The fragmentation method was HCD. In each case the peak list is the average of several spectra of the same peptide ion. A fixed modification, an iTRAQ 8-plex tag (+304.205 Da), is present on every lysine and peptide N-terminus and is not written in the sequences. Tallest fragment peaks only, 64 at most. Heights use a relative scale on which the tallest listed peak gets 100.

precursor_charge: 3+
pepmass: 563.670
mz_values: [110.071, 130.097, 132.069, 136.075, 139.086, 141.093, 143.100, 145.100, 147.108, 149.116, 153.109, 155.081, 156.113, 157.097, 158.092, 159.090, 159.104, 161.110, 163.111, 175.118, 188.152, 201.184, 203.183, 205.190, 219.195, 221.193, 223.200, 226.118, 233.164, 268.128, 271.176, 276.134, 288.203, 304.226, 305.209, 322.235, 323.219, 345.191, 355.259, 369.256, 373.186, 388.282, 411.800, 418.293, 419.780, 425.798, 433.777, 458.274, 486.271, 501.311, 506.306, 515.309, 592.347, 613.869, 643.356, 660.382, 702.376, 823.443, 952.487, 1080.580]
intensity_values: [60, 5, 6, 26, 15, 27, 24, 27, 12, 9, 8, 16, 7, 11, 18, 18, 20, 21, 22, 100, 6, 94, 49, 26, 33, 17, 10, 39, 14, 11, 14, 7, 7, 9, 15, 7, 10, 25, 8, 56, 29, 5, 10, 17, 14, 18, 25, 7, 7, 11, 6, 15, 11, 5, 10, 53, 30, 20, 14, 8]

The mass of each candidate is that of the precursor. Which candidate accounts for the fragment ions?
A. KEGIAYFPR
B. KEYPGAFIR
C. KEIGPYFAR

B fits best.

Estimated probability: 99%
Ion assignments:
mz,ion
175.118,y1
369.256,b1++
660.382,y6
226.118,PGA internal
373.186,PGAF internal
136.075,imm Y
433.777,b2++
823.443,y7
158.092,y1-NH3
305.209,intact tag
515.309,b3++
952.487,y8
271.176,y2-NH3
592.347,b5++
643.356,y6-NH3
276.134,GAF internal
288.203,y2
486.271,PGAFI internal
506.306,y4